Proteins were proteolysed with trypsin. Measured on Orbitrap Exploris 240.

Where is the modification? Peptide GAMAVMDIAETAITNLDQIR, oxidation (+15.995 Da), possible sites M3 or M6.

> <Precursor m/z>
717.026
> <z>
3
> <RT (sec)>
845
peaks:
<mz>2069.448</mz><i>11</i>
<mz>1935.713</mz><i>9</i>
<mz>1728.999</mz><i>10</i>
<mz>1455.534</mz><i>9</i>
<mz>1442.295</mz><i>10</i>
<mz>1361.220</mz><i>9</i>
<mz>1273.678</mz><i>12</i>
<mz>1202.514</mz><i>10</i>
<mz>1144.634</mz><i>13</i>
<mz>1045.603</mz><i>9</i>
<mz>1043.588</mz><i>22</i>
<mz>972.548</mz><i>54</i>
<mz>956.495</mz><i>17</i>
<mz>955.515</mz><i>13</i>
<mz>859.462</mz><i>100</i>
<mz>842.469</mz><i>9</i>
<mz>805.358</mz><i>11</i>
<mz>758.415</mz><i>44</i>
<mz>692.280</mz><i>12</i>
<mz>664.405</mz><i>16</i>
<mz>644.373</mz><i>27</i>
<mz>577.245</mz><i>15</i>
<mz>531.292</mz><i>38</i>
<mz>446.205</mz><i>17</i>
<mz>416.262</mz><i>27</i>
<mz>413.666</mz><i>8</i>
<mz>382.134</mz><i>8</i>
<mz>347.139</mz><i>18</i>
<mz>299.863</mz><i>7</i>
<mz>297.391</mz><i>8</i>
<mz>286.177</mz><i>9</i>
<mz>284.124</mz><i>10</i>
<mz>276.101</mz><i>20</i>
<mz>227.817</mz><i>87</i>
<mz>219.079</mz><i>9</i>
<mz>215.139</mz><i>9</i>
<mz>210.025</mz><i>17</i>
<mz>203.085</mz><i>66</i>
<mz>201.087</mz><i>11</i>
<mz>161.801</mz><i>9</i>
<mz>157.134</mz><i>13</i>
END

GAM(ox)AVMDIAETAITNLDQIR, modified at M3. Compatible with b3 at 276.101, b4 at 347.139 and b5 at 446.205: M3. Not compatible: M6.

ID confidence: secure, 99%
Annotated peaks: 859.462 (y7), 972.548 (y8), 758.415 (y6), 531.292 (y4), 644.373 (y5), 416.262 (y3), 1043.588 (y9), 276.101 (b3), 347.139 (b4), 446.205 (b5), 577.245 (b6), 955.515 (y8-17), 1144.634 (y10), 692.280 (b7), 1273.678 (y11), 201.087 (int AE), 805.358 (b8), 215.139 (int IT), 286.177 (int TAI), 219.079 (int AM(ox))